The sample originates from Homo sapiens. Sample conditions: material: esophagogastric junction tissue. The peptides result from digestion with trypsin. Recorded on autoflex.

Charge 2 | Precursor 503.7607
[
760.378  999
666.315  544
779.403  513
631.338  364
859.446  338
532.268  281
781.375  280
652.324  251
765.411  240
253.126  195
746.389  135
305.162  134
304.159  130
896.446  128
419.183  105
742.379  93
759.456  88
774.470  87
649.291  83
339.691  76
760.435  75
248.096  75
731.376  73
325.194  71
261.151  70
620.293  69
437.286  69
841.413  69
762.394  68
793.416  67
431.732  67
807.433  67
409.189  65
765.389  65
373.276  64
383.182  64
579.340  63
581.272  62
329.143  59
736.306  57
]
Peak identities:
304.159: y2
419.183: y3
532.268: y4
631.338: y5
760.378: y6
859.446: y7
Possible identities:
  FVEVLDER (prob. 0.99)
Molecular formula: C45H71N11O15 | Theoretical neutral mass: 1005.5131 Da | Share of listed intensity explained: 35% | Cleavages seen: 6 of 7 | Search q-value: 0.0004 | Protein match: Small G protein signaling modulator 3 (SGSM3, Q96HU1) | Residues: 533-540 | Observed mass: 1005.507 Da | Order not fixed by the main ion series: E7-R8